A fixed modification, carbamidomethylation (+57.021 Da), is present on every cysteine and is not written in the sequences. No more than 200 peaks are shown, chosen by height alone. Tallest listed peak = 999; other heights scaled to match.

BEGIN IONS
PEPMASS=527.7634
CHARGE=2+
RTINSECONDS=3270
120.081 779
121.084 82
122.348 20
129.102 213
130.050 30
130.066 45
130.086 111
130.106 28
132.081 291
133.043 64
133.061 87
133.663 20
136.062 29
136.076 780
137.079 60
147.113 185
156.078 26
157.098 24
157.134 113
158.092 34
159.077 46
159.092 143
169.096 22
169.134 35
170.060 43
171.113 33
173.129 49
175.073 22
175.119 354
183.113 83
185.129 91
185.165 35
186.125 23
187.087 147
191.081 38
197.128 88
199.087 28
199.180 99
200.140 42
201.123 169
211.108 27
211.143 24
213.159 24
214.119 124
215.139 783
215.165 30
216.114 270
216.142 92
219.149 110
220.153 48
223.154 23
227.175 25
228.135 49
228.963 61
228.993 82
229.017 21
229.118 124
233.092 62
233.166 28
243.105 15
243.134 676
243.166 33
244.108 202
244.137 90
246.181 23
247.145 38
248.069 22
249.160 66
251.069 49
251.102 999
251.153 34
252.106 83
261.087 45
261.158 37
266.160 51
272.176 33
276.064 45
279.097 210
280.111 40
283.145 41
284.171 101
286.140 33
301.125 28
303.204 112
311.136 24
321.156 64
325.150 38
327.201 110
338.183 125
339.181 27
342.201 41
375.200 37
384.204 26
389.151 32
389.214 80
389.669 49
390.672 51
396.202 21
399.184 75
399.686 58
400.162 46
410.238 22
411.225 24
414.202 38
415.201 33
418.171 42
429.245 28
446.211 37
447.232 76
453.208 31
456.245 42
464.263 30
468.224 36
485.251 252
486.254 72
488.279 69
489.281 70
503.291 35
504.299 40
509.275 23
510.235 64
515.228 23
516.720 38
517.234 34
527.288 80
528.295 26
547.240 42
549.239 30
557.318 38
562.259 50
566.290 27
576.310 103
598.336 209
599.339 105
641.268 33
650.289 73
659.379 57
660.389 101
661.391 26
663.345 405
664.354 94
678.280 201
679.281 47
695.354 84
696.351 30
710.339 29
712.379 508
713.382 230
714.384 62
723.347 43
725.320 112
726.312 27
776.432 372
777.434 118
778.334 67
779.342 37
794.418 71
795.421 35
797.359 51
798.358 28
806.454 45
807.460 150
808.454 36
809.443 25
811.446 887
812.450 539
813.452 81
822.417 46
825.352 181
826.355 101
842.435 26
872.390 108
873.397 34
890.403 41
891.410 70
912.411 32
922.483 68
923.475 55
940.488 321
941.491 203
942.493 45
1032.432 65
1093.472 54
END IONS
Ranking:
  DYLSSWGVK - 0.99
PTMs: none; Calculated mass: 1053.5131 Da; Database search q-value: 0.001; Residues the ladder does not order: D1-Y2
Peak identities:
mz,ion
129.102,y1-H2O+
130.086,y1-NH3+
136.076,imm Y
137.079,imm Y 13C
147.113,y1+
159.092,imm W
246.181,y2+
251.102,a2+
252.106,a2+ 13C
261.087,b2-H2O+
279.097,b2+
303.204,y3+
418.171,SSWG internal
489.281,y4+
576.310,y5+
663.345,y6+
664.354,y6+ 13C
776.432,y7+
777.434,y7+ 13C
890.403,b8-H2O+

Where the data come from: Peptides were produced with trypsin as the protease. Fragmentation was carried out by HCD, with Orbitrap Exploris 480 as the instrument.